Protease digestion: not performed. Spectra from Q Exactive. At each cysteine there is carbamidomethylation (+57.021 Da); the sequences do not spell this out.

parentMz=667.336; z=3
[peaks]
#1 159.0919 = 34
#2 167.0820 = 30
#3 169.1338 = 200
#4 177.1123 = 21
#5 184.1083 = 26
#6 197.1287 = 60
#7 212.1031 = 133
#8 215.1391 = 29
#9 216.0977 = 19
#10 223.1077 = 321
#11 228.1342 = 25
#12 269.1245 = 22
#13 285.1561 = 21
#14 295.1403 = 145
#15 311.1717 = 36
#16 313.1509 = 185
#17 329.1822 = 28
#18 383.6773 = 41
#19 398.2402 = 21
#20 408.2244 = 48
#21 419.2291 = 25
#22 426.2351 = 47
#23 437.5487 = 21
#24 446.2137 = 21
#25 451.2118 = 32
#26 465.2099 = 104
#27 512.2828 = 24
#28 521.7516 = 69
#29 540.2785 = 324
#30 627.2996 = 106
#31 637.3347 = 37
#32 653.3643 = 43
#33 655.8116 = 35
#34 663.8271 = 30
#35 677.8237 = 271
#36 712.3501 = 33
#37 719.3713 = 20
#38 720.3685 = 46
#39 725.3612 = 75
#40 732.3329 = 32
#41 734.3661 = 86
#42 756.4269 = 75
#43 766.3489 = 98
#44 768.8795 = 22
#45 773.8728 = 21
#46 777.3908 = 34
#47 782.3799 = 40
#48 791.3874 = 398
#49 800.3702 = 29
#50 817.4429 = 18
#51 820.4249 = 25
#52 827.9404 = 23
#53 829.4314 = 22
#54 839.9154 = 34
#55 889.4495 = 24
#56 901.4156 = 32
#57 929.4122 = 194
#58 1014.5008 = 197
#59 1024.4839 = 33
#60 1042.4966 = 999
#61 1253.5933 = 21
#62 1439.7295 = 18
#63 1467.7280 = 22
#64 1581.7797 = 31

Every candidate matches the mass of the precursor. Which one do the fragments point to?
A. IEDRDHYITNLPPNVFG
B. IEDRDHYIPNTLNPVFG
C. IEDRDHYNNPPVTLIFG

B
The b and y ion matches total 11 for A, 17 for B and 6 for C.

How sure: 99%
Matched peaks:
m/z 169.1338: internal-PV-CO
m/z 184.1083: internal-PN-CO
m/z 197.1287: internal-PV
m/z 212.1031: internal-PN
m/z 215.1391: a2
m/z 216.0977: internal-NT
m/z 223.1077: y2
m/z 228.1342: internal-LN
m/z 295.1403: internal-PNT-H2O
m/z 311.1717: internal-NPV
m/z 313.1509: internal-PNT
m/z 329.1822: internal-NTL
m/z 383.6773: b6²⁺
m/z 419.2291: y4
m/z 426.2351: internal-IPNT
m/z 465.2099: b7²⁺
m/z 521.7516: b8²⁺
m/z 540.2785: internal-PNTLN
m/z 627.2996: b10²⁺
m/z 637.3347: internal-PNTLNP
m/z 677.8237: b11²⁺
m/z 725.3612: b12-H2O²⁺
m/z 734.3661: b12²⁺
m/z 766.3489: b6
m/z 782.3799: b13-H2O²⁺
m/z 791.3874: b13²⁺
m/z 839.9154: b14²⁺
m/z 889.4495: b15²⁺
m/z 901.4156: a7
m/z 929.4122: b7
m/z 1014.5008: a8
m/z 1024.4839: b8-H2O
m/z 1042.4966: b8
m/z 1253.5933: b10
m/z 1439.7295: a12
m/z 1467.7280: b12
m/z 1581.7797: b13